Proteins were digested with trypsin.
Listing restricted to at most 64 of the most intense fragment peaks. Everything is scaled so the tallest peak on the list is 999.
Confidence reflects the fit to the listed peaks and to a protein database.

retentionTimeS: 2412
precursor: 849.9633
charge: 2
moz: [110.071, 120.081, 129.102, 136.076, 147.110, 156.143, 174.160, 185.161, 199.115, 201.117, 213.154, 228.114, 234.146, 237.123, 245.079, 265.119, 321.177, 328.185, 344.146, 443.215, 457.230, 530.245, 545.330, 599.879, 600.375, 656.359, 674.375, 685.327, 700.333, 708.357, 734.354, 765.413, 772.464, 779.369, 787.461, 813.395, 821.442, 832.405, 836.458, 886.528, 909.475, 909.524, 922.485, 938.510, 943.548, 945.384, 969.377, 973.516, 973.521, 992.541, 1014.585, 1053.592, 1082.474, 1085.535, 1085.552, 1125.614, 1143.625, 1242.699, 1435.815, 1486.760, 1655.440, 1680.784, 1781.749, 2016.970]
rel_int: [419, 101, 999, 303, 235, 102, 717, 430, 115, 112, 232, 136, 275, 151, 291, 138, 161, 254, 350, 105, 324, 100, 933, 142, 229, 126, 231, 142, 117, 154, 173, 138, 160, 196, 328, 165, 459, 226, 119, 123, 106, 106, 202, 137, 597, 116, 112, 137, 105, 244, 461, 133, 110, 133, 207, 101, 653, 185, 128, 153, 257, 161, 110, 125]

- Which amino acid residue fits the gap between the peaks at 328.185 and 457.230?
  The residue matching the gap of 129.045 is glutamate (E), residue mass 129.043.

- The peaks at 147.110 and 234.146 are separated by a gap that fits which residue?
  Between the peaks lies a gap of 87.036, matching serine (S), for which the residue mass is 87.032.

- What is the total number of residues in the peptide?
  Peptide length = 16 residues.

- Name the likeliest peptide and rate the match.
  IVDEVEAGVLEPTISK
Conf.: very strong, 99%
Not ruled out: none

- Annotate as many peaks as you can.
  147.110 is y1+ | 234.146 is y2+ | 545.330 is y5+ | 674.375 is y6+ | 787.461 is y7+ | 886.528 is y8+ | 943.548 is y9+ | 1014.585 is y10+ | 1143.625 is y11+ | 1242.699 is y12+ | 1486.760 is y14+ | 328.185 is b3+ | 457.230 is b4+ | 813.395 is b8+ | 129.102 is y1-H2O+ | 656.359 is y6-H2O+ | 1125.614 is y11-H2O+ | 344.146 is int VDE | 443.215 is int VDEV

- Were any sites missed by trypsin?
  Count: 0.

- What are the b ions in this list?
  b3, b4 and b8.